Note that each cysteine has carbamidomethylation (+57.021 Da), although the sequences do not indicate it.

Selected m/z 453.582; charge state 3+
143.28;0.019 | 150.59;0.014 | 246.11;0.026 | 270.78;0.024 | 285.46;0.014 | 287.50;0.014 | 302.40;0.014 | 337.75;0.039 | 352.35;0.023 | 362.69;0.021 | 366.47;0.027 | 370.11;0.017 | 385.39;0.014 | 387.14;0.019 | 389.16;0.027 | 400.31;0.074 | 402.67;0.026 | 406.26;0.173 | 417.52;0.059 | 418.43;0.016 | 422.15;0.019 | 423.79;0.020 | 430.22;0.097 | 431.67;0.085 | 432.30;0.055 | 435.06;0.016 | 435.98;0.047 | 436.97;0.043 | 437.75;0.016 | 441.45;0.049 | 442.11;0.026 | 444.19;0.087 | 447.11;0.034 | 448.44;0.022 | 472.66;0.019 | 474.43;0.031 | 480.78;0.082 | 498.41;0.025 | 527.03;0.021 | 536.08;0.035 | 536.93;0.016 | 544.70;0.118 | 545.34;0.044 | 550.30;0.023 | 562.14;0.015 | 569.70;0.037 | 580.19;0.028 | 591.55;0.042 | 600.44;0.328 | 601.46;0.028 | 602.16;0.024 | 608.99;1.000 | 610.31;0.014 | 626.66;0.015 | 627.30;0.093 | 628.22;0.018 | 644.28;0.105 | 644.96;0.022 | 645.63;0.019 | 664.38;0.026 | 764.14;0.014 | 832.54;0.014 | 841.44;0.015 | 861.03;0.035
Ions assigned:
y10^2+ 608.99
y10^3+ 406.26
y9^2+ 544.70
y11^2+ 644.28
y11^3+ 430.22
b6 627.30
y7^2+ 431.67
y8^2+ 480.78
b10^2+ 550.30
b6 isotope 628.22
Best candidate: AAQQVEEQKSLK, probability 0.99
Formula: C57H99N17O21 | Calculated mass: 1357.7201 Da | Share of listed intensity explained: 50% | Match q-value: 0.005 | Observed mass: 1357.724 Da | Order not shown by the fragments: E7-S10, L11-K12

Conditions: The sample material stems from Trichococcus patagoniensis. Cells lysed by French press; 40 µg protein run briefly on SDS gel, Coomassie stained, reduced and carbamidomethylated, cut into 4 slices, in-gel trypsin digestion; nanoLC–LTQ-Orbitrap XL MS/MS. The sample: strain: DSM 18806T; material: cells; treatment: growth at 30 °C; extract: French press lysate, in-gel tryptic digest; fraction: gel slice d. The digesting enzyme was trypsin. The fragmentation method was CID. Fragment tolerance: 0.5 m/z.